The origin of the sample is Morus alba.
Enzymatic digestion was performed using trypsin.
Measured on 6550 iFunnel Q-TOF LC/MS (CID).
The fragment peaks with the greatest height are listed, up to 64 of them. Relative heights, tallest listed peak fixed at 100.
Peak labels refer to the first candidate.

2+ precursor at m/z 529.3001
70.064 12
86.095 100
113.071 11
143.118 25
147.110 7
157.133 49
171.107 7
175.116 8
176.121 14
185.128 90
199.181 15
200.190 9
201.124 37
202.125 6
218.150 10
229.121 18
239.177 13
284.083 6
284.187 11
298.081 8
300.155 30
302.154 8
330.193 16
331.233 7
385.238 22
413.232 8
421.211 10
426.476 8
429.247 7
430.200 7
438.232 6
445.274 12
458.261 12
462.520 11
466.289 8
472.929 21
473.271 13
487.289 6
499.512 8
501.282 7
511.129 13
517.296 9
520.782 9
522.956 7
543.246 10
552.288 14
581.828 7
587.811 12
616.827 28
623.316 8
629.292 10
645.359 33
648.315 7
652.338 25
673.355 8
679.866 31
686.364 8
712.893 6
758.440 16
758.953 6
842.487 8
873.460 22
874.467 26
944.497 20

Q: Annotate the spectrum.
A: 147.11 y1 +K | 218.15 y2 +A | 331.23 y3 +L | 445.27 y4 +N | 645.36 y6 +EA | 758.44 y7 +I | 873.46 y8 +D | 944.50 y9 +A | 185.13 b2 +LA | 300.16 b3 +D | 413.23 b4 +I | 201.12 y2-NH3 | 157.13 a2 | 520.78 parent-NH3^2 | 86.10 imm. L/I | 202.13 y2-NH3 isotope

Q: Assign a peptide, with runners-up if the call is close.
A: LADIEANLAK
Probability: 0.99

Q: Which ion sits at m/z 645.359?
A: The m/z 645.359 peak is y6, meaning the last 6 residues (EANLAK), charge 1+.